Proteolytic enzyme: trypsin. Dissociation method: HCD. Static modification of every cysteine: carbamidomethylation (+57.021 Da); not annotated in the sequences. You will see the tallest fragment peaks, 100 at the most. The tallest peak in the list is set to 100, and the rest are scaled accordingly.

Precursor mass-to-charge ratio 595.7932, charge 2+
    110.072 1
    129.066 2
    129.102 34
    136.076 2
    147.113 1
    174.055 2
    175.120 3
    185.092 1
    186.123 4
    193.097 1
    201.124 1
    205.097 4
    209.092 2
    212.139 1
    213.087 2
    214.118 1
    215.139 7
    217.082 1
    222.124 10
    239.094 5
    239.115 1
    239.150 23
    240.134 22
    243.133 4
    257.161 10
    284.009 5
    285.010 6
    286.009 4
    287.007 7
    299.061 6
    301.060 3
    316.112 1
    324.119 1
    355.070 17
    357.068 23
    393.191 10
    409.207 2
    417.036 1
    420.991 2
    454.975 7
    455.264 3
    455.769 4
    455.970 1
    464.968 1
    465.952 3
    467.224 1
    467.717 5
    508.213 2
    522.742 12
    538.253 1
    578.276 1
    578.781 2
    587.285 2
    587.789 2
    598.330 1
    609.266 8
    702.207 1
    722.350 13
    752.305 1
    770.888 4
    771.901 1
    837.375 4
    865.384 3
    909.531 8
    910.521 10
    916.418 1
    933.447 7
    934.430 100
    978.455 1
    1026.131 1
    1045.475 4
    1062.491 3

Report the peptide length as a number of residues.
Its length is 10 residues.

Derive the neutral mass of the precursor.
A neutral mass of 1189.572 Da follows from (m/z − 1.00728) × 2.

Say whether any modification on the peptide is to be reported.
Yes, namely deamidation on N7.

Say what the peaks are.
y1 = 175.120, PD-28 internal = 185.092, PD internal = 213.087, IT internal = 215.139, TN[+0.9840] internal = 217.082, b2-18 = 239.150, b2-17 = 240.134, b2 = 257.161, y3 = 393.191, y8^2 = 467.717, y4 = 508.213, y9-18^2 = 522.742, precursor-17^2 = 587.285, precursor-17^2 isotope = 587.789, y5 = 609.266, y6 = 722.350, y7 = 837.375, y8-18 = 916.418, y8 = 934.430, y9 = 1062.491

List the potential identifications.
KQPDITN[+0.9840]SMR
Reliability: 0.85
Also possible: KQPDITEGM[+15.9949]R [0.10]

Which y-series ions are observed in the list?
y1, y3, y4, y5, y6, y7, y8 and y9.

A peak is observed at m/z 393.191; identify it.
m/z 393.191 is y3: the last 3 residues (SMR), charge 1+.

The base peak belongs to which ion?
m/z 934.430: y8, the last 8 residues (PDITNSMR), charge 1+.